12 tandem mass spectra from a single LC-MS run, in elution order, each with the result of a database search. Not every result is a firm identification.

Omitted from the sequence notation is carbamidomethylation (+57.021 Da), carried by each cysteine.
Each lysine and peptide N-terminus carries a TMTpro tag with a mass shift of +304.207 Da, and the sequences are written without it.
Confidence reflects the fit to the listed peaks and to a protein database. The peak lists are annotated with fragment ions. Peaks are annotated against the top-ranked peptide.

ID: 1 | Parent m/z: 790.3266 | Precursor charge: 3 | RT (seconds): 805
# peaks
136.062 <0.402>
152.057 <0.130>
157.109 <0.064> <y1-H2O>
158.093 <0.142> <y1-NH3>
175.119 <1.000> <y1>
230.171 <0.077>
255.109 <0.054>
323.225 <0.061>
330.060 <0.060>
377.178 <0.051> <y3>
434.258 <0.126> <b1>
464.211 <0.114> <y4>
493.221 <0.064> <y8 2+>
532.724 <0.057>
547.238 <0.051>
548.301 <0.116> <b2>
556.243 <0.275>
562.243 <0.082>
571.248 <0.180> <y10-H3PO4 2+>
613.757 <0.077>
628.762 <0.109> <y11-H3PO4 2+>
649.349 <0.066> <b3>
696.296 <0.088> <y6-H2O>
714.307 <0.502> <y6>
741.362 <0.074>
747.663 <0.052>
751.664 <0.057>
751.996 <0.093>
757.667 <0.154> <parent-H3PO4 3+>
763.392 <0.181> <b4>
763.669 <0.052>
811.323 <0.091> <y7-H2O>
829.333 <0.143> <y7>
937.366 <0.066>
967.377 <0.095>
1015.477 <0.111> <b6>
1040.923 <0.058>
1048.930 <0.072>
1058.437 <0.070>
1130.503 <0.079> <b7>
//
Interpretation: ENTNHDDS(+79.97)SRDSYSSDR
Confidence: weak
Close rivals: ENTNHDDSS(+79.97)RDSYSSDR (weak)
Too few site-determining ions to place the modification firmly.
Protein: Chromodomain-helicase-DNA-binding protein 1 (Chd1, P40201)

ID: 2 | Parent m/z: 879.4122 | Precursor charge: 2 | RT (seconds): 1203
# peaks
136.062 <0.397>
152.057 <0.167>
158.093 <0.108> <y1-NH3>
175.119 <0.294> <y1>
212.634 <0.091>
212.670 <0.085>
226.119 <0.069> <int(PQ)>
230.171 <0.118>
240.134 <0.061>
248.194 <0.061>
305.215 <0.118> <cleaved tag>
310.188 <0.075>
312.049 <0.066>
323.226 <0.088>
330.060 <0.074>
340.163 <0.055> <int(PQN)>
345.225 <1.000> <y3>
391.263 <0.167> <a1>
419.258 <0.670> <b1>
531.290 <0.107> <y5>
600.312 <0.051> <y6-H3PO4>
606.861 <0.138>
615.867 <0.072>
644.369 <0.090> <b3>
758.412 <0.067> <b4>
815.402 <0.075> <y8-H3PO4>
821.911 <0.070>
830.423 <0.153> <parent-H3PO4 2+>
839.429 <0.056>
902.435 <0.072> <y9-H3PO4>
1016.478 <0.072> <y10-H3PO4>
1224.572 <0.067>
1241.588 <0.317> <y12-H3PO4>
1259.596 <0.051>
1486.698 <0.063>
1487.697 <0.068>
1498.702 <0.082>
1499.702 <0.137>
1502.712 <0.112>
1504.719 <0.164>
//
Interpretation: NPQNSSQS(+79.97)ADGLR
Confidence: strong
Close rivals: NPQNSS(+79.97)QSADGLR (very weak)
Too few site-determining ions to place the modification firmly.
Chemical formula: C61[13C]7H114N21[15N]2O29P
Mass error: +1.8 ppm
Backbone bonds with an ion: 6 of 12
Protein: Splicing factor U2AF 35 kDa subunit (U2af1, Q9D883)

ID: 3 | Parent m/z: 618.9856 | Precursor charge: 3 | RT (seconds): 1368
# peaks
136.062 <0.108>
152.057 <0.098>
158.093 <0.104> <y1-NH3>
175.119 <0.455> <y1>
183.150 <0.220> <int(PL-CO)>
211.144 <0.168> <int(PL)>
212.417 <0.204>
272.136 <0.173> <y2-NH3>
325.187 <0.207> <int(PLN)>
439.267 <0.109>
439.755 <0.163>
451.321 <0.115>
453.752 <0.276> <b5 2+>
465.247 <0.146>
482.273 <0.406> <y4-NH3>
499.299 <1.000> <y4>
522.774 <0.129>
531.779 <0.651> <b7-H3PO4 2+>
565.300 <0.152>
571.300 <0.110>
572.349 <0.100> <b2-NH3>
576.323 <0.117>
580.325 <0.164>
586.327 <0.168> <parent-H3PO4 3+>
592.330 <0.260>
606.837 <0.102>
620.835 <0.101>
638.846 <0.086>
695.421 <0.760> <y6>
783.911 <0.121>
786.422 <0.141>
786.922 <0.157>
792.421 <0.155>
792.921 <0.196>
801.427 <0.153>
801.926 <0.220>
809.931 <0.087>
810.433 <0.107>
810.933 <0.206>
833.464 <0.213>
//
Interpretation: RQSTESS(+79.97)PVPLNR
Confidence: moderate
Close rivals: RQSTES(+79.97)SPVPLNR (very weak)
Too few site-determining ions to place the modification firmly.
Protein: Bromodomain adjacent to zinc finger domain protein 1A (Baz1a, O88379)

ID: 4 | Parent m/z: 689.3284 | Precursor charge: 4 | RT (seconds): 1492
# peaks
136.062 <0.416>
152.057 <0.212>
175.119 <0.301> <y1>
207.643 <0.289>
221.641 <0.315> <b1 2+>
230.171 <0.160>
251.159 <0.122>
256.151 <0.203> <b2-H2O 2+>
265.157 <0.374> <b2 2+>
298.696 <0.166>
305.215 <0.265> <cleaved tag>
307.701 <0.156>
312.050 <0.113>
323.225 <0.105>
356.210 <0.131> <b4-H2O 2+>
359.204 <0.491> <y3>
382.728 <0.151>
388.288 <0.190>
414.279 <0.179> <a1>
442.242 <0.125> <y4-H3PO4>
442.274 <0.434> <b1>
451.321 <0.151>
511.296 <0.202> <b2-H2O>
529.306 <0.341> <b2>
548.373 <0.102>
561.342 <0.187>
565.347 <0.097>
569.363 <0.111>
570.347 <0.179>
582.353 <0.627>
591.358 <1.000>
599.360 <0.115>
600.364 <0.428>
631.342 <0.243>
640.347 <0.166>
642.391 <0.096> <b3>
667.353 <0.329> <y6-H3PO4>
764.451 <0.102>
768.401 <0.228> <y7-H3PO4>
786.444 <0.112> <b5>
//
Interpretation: HSLSGSS(+79.97)PGM(+15.99)KDTPQT(+79.97)PSR
Confidence: weak
Close rivals: HSLSGS(+79.97)SPGM(+15.99)KDTPQT(+79.97)PSR (very weak); HSLS(+79.97)GSSPGM(+15.99)KDTPQT(+79.97)PSR (very weak)
Too few site-determining ions to place the modification firmly.
Protein: Serine/arginine repetitive matrix protein 2 (Srrm2, Q8BTI8)

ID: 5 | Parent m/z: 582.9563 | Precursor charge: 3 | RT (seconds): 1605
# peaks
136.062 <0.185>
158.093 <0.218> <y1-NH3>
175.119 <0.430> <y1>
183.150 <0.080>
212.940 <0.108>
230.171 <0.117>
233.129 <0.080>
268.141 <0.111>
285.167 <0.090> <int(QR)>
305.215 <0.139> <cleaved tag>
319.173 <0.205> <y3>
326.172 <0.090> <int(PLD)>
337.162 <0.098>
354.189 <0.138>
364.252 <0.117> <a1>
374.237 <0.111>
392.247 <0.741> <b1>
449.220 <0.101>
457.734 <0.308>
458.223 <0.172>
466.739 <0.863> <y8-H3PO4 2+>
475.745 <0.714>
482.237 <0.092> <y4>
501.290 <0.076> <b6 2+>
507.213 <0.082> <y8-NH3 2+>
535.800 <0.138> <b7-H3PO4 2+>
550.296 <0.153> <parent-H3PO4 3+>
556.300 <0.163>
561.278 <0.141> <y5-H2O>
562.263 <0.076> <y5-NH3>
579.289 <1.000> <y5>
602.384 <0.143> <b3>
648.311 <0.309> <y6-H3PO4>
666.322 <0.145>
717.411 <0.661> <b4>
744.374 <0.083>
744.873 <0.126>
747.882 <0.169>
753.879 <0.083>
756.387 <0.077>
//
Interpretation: SPLDQRS(+79.97)PYGSR
Confidence: very strong
Chemical formula: C65[13C]7H117N20[15N]2O26P
Mass error: +2.8 ppm
Backbone bonds with an ion: 8 of 11
Protein: Chromodomain-helicase-DNA-binding protein 1 (Chd1, P40201)

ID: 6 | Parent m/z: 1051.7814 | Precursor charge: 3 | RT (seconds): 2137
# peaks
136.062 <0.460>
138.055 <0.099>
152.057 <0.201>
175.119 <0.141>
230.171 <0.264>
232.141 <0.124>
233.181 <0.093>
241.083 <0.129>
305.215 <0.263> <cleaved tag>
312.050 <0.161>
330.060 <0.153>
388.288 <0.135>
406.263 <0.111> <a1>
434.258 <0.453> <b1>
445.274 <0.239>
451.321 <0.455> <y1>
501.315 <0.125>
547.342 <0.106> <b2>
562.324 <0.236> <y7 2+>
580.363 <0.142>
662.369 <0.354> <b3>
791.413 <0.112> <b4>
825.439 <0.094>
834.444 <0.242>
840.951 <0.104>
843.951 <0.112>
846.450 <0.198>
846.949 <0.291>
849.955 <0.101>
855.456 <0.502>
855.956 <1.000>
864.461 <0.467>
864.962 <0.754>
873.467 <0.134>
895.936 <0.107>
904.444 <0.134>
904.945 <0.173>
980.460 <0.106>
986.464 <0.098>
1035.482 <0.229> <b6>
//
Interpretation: ELDEEDNS(+79.97)S(+79.97)SSEEDRESTAQK
Confidence: very weak
Close rivals: ELDEEDNS(+79.97)SSS(+79.97)EEDRESTAQK (very weak); ELDEEDNS(+79.97)SS(+79.97)SEEDRESTAQK (very weak); ELDEEDNSS(+79.97)S(+79.97)SEEDRESTAQK (very weak)
Too few site-determining ions to place the modification firmly.

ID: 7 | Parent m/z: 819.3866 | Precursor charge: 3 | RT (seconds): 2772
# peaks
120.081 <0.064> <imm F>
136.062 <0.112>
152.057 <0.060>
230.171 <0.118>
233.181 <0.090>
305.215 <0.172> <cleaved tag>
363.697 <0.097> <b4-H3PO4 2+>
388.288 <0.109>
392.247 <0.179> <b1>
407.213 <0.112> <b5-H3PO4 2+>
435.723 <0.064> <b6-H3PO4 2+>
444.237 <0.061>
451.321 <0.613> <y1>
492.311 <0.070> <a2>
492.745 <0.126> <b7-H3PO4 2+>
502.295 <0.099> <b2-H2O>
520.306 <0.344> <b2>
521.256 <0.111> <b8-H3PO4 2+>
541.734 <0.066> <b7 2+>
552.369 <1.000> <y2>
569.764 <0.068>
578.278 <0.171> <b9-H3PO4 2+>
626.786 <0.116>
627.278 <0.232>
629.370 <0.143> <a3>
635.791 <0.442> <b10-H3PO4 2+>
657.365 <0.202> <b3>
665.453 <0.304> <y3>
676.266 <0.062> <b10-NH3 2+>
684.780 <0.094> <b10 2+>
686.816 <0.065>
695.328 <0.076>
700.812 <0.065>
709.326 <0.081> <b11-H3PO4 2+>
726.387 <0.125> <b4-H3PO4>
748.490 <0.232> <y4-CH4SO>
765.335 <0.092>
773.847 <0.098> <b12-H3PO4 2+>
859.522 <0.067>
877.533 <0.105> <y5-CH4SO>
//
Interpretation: SQHS(+79.97)SGNGNDFEM(+15.99)ITK
Confidence: strong
Chemical formula: C87[13C]14H161N24[15N]4O38PS
Mass error: +1.8 ppm
Backbone bonds with an ion: 8 of 15
Protein: Translocation protein SEC62 (Sec62, Q8BU14)

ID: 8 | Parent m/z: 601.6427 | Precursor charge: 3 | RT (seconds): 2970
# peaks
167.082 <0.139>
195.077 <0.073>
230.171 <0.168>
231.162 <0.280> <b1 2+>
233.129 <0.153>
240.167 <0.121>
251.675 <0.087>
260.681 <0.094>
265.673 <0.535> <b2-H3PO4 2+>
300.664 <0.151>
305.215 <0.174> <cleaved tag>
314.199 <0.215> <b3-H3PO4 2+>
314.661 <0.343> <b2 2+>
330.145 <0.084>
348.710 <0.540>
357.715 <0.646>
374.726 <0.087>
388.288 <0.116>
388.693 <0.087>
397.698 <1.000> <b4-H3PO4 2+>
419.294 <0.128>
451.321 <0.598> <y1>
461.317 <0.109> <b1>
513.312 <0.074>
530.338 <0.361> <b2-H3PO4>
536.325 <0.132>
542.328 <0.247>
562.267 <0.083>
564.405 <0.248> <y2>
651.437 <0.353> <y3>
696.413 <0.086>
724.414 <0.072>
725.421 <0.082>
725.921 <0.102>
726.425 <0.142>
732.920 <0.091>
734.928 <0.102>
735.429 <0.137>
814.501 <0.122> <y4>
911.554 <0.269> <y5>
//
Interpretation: RS(+79.97)PS(+79.97)PYSLK
Confidence: strong
Chemical formula: C62[13C]14H127N15[15N]4O26P2
Mass error: +2.0 ppm
Backbone bonds with an ion: 7 of 8
Protein: Bromodomain and PHD finger-containing protein 3 (Brpf3, B2KF05)

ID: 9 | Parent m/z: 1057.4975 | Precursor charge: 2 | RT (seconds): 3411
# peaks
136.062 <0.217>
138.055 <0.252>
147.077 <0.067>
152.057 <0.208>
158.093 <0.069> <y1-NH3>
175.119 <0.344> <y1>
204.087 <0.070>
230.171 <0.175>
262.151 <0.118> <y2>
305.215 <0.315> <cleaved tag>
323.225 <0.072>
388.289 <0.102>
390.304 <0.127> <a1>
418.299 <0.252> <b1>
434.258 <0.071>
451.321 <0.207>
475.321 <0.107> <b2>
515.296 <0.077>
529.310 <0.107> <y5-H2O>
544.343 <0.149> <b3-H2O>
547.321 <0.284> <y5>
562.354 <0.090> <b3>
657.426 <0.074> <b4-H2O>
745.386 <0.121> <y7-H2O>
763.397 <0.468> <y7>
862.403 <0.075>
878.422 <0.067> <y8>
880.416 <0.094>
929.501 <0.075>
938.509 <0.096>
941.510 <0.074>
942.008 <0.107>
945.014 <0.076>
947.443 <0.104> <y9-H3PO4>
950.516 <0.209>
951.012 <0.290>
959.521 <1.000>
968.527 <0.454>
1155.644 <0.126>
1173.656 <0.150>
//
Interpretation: LGSLS(+79.97)ARS(+79.97)DSEATISR
Confidence: weak
Close rivals: LGS(+79.97)LSARS(+79.97)DSEATISR (very weak); LGSLS(+79.97)ARSDS(+79.97)EATISR (very weak); LGS(+79.97)LSARSDS(+79.97)EATISR (very weak)
Too few site-determining ions to place the modification firmly.
Protein: Centrosomal protein of 170 kDa (Cep170, Q6A065)

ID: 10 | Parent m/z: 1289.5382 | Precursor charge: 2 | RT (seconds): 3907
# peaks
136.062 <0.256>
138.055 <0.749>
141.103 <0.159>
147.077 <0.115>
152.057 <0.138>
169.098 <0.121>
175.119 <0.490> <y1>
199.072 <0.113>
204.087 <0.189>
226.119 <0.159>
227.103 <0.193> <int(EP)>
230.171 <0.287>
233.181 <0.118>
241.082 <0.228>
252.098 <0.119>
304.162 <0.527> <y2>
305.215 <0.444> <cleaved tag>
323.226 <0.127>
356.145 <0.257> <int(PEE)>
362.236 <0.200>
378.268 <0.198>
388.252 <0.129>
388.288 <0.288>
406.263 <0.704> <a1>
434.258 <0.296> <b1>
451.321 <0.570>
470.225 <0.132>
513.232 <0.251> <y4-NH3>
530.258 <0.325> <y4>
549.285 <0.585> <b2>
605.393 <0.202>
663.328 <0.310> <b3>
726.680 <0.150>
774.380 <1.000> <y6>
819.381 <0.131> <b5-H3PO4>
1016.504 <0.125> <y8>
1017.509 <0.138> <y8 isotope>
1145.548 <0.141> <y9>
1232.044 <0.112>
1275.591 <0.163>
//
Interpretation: EDNS(+79.97)SEEEEEIEPFPEER
Confidence: weak
Close rivals: EDNSS(+79.97)EEEEEIEPFPEER (weak)
Too few site-determining ions to place the modification firmly.
Protein: AT-rich interactive domain-containing protein 4B (Arid4b, A2CG63)

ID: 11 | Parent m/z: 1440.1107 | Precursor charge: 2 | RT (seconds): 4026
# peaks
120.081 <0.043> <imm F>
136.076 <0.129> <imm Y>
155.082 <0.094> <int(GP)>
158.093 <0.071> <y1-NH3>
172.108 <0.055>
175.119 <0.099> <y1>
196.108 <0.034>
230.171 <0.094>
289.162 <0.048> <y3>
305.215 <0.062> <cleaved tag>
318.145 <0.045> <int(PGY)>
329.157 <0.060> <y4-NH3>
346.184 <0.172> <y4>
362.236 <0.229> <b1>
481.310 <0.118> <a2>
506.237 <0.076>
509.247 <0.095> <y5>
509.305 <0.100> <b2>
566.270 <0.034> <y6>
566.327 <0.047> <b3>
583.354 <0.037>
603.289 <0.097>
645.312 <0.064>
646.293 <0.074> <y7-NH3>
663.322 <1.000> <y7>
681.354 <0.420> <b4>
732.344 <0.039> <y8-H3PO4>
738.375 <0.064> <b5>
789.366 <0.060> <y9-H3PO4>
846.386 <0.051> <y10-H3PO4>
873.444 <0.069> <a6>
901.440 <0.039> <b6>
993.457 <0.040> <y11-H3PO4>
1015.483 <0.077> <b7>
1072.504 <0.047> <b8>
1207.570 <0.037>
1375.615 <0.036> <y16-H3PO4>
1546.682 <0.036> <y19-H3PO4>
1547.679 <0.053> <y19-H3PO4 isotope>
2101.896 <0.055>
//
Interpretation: GFGDGYNGYGGGPGGGNFGGS(+79.97)PGYGGGR
Confidence: very strong
Chemical formula: C116[13C]7H169N34[15N]2O43P
Mass error: +0.4 ppm
Backbone bonds with an ion: 14 of 27
Protein: Heterogeneous nuclear ribonucleoproteins A2/B1 (Hnrnpa2b1, O88569)

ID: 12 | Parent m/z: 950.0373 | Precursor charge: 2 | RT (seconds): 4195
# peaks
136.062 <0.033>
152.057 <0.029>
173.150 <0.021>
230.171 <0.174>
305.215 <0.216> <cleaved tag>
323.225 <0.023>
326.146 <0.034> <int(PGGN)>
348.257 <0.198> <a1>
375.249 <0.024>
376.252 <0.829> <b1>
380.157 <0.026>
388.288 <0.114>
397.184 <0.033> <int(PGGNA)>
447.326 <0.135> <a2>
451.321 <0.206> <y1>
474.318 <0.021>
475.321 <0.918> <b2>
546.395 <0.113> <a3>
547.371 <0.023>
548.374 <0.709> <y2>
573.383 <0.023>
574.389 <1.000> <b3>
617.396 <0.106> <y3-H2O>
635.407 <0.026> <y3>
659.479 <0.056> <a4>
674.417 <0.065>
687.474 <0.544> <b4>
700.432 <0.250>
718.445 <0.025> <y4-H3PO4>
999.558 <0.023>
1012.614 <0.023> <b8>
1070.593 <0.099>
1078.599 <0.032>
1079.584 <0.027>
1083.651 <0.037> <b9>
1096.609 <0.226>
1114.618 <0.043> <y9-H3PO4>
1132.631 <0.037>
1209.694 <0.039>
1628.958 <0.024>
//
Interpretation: AVVLPGGNAT(+79.97)SPK
Confidence: moderate
Close rivals: AVVLPGGNATS(+79.97)PK (very weak)
Too few site-determining ions to place the modification firmly.
Protein: Zinc finger protein 687 (Znf687, Q9D2D7)

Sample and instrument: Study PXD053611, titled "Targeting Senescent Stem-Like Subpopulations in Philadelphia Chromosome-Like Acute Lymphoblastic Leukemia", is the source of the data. Origin (species): Mus musculus. Sample details: run type: fraction series; material: leukemia cells from xenograft; health: CRLF2-rearranged Ph-like B-cell acute lymphoblastic leukemia; treatment: ruxolitinib in vivo; extract: TiO2 phosphopeptide enrichment; mixed channels: ruxolitinib 0, 3, 7, 28, 56 days in two xenograft models; fraction: 3. The protein sample was treated with trypsin for digestion. Tandem mass spectra were obtained on Q Exactive HF by means of HCD fragmentation.